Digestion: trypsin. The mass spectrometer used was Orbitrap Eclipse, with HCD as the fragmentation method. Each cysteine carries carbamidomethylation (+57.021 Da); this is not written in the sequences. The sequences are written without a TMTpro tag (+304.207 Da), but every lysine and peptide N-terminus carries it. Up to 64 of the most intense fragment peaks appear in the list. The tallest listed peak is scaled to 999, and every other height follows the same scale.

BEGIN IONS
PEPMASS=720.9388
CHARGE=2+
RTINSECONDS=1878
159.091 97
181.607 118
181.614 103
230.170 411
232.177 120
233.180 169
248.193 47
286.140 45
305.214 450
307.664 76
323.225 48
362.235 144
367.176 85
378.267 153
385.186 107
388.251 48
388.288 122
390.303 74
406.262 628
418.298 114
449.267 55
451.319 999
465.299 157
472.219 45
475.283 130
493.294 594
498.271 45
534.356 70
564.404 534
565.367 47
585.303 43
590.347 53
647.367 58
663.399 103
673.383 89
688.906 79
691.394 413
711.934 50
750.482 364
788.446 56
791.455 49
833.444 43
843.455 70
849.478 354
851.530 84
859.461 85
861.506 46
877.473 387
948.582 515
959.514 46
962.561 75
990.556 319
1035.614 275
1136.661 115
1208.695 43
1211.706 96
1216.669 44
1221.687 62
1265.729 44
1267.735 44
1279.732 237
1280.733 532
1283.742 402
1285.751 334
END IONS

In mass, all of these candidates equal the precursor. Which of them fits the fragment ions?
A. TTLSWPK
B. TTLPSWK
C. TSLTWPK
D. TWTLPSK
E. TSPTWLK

E (TSPTWLK). Matches (b and y ions) = 4 for A, 4 for B, 6 for C, 4 for D and 12 for E.

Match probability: 99%
Peak identities:
- 451.319: y(1)+
- 406.262: b(1)+
- 493.294: b(2)+
- 564.404: y(2)+
- 948.582: y(5)+
- 305.214: tag ion
- 691.394: b(4)+
- 877.473: b(5)+
- 750.482: y(3)+
- 849.478: a(5)+
- 990.556: b(6)+
- 1035.614: y(6)+
- 465.299: a(2)+
- 378.267: a(1)+
- 475.283: b(2)-H2O+
- 385.186: int. PTW
- 663.399: a(4)+
- 159.091: immonium W
- 673.383: b(4)-H2O+
- 859.461: b(5)-H2O+
- 367.176: int. PTW-H2O
- 851.530: y(4)+
- 962.561: a(6)+
- 590.347: b(3)+
- 711.934: prec-H2O++
- 498.271: int. PTWL
- 286.140: int. SPT
- 472.219: int. SPTW